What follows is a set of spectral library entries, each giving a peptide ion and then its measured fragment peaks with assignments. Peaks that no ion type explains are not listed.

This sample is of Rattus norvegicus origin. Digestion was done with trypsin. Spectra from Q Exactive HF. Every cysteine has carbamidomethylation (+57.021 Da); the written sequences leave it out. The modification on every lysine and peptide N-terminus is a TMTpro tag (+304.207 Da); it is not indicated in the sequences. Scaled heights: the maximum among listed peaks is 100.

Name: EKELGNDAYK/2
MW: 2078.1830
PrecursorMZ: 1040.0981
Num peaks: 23
305.214 18 intact tag
434.256 14 b(1)+
451.320 48 y(1)+
614.383 23 y(2)+
685.420 62 y(3)+
800.446 15 y(4)+
823.473 16 y(9)++
866.558 21 b(2)+
914.489 9 y(5)+
967.605 8 a(3)+
971.511 32 y(6)+
995.601 40 b(3)+
1080.690 8 a(4)+
1084.595 23 y(7)+
1108.685 37 b(4)+
1165.707 11 b(5)+
1213.638 14 y(8)+
1279.750 18 b(6)+
1394.776 100 b(7)+
1465.813 38 b(8)+
1600.878 11 a(9)+
1628.876 43 b(9)+
1645.935 10 y(9)+
Conf.: high

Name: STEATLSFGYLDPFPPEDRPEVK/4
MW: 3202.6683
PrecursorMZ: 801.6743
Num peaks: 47
120.081 20 Imm-F
136.076 15 Imm-Y
193.097 3 internal GY-CO
207.113 2 internal SF-CO
217.133 6 internal PF-CO
221.092 2 internal GY
235.107 2 internal SF
245.128 3 internal PF
292.129 4 internal SFG
305.214 1 intact tag
368.160 1 internal FGY
392.180 1 internal YLD
392.246 1 b(1)+
451.320 4 y(1)+
493.294 2 b(2)+
550.388 2 y(2)+
622.336 9 b(3)+
693.373 18 b(4)+
766.425 2 a(5)+
776.410 20 b(5)-H2O+
776.480 3 y(4)+
794.421 29 b(5)+
879.511 2 a(6)+
889.494 13 b(6)-H2O+
907.505 14 b(6)+
932.584 7 y(5)+
976.526 26 b(7)-H2O+
994.537 17 b(7)+
1047.611 4 y(6)+
1123.595 6 b(8)-H2O+
1141.606 2 b(8)+
1180.617 3 b(9)-H2O+
1198.627 16 b(9)+
1273.707 16 y(8)+
1353.734 6 y(9)-NH3+
1361.694 3 b(10)+
1370.759 83 y(9)+
1517.828 10 y(10)+
1589.801 2 b(12)+
1614.879 100 y(11)+
1712.884 3 y(12)-NH3+
1729.906 22 y(12)+
1842.990 10 y(13)+
2006.054 4 y(14)+
2063.075 9 y(15)+
2210.144 2 y(16)+
2297.174 2 y(17)+
Conf.: high

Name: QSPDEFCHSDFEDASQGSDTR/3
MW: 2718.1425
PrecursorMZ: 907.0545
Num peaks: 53
110.071 79 Imm-H
120.081 29 Imm-F
175.119 10 y(1)+
213.087 4 internal PD
225.098 5 internal HS
259.140 4 y(2)-NH3+
276.166 100 y(2)+
298.096 7 internal CH
340.125 4 internal HSD
342.129 7 internal PDE
433.272 24 b(1)+
520.305 30 b(2)+
535.247 12 y(5)+
663.305 7 y(6)+
732.384 41 b(4)+
750.337 20 y(7)+
821.374 62 y(8)+
833.431 8 a(5)+
861.426 67 b(5)+
936.401 31 y(9)+
980.500 12 a(6)+
985.406 5 b(14)++
1008.495 46 b(6)+
1047.431 5 y(10)-H2O+
1065.444 26 y(10)+
1140.531 15 a(7)+
1168.525 46 b(7)+
1212.511 47 y(11)+
1277.589 10 a(8)+
1305.584 14 b(8)+
1327.539 39 y(12)+
1364.621 7 a(9)+
1392.616 14 b(9)+
1396.558 10 y(13)-H2O+
1414.571 71 y(13)+
1489.632 10 b(10)-H2O+
1507.642 45 b(10)+
1533.618 13 y(14)-H2O+
1551.630 39 y(14)+
1626.716 10 a(11)+
1654.710 10 b(11)+
1711.658 14 y(15)+
1783.753 12 b(12)+
1880.768 7 b(13)-H2O+
1898.780 28 b(13)+
1987.768 7 y(17)+
2038.840 6 b(15)-H2O+
2181.840 4 y(19)-H2O+
2199.850 11 y(19)+
2268.867 4 y(20)-H2O+
2286.881 13 y(20)+
2443.993 9 b(19)+
2719.147 57 prec+
Conf.: high